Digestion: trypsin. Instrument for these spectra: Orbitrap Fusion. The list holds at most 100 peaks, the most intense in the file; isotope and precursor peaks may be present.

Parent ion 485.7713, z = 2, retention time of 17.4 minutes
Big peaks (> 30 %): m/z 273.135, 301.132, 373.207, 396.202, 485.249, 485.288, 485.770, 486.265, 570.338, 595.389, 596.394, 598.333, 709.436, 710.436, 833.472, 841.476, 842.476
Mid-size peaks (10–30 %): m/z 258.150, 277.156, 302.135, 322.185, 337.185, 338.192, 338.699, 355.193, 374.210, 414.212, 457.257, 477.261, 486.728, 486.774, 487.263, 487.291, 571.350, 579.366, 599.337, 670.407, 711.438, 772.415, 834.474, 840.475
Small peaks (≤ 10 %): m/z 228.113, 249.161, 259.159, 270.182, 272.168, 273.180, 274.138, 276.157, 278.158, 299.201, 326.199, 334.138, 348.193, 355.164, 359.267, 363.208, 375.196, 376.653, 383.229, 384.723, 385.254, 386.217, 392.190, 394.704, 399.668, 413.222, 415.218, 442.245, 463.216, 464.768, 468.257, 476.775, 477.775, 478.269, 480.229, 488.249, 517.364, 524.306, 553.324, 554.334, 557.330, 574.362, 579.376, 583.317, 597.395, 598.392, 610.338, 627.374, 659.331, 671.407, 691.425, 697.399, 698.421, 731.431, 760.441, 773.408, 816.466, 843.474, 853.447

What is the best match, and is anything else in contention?
- HYIALPEK | 99%

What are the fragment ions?
258.150: y2-H2O
273.135: a2
274.138: a2 isotope
276.157: y2
301.132: b2
302.135: b2 isotope
348.193: b6(2+)
355.193: y3-H2O
373.207: y3
374.210: y3 isotope
386.217: a3
396.202: b3-H2O
414.212: b3
415.218: b3 isotope
476.775: precursor-H2O(2+)
477.261: precursor-NH3(2+)
485.770: precursor(2+)
557.330: y5
570.338: a5
598.333: b5
599.337: b5 isotope
670.407: y6
671.407: y6 isotope
816.466: y7-NH3
833.472: y7
834.474: y7 isotope
Probable co-eluting peptide: KMNPIIPR, charge 2, m/z 484.79; its peaks: y3 385.254, y5 595.389, b6 697.399, y6 709.436, y7 840.475